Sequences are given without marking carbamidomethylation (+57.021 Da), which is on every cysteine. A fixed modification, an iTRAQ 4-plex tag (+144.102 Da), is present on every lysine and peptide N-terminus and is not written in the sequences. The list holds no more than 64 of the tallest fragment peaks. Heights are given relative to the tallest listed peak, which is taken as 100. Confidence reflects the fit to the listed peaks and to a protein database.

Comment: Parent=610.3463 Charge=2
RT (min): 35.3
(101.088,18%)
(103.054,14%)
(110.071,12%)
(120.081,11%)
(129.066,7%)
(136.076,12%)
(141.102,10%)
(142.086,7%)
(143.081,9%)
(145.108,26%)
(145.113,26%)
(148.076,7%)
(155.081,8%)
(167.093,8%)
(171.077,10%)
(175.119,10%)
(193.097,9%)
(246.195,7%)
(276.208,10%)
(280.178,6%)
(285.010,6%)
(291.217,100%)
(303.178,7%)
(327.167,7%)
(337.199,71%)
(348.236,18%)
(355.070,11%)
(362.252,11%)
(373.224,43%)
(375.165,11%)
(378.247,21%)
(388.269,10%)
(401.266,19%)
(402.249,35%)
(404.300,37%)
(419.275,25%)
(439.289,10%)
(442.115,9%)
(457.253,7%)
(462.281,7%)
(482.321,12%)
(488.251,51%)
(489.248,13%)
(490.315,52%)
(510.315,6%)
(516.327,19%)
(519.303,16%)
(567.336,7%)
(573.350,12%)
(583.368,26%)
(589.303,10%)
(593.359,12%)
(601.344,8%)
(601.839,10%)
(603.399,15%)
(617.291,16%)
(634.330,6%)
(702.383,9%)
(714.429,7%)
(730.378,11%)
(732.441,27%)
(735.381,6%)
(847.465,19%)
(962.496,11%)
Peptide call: LDDEIAQK (prob. 90%)
PTMs: only the fixed ones
Bonds covered: 7 of 7
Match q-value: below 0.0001
Taxon: Homo sapiens
Labelled peaks: y1+ (291.217), y2+ (419.275), y3+ (490.315), y4+ (603.399), y5+ (732.441), y6+ (847.465), y7+ (962.496), b2+ (373.224), b3+ (488.251), b4+ (617.291), b5+ (730.378), y2-H2O+ (401.266), y2-NH3+ (402.249), y5-H2O+ (714.429), a5+ (702.383), prec-H2O++ (601.344), prec-NH3++ (601.839)

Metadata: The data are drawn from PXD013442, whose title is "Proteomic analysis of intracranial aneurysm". Sampled organism(s): Homo sapiens. Sample conditions: material: brain vessel tissue; groups in itraq mix: control and three intracranial aneurysm subgroups (pooled). Proteins were digested with trypsin. How were the spectra acquired? On LTQ Orbitrap, using HCD.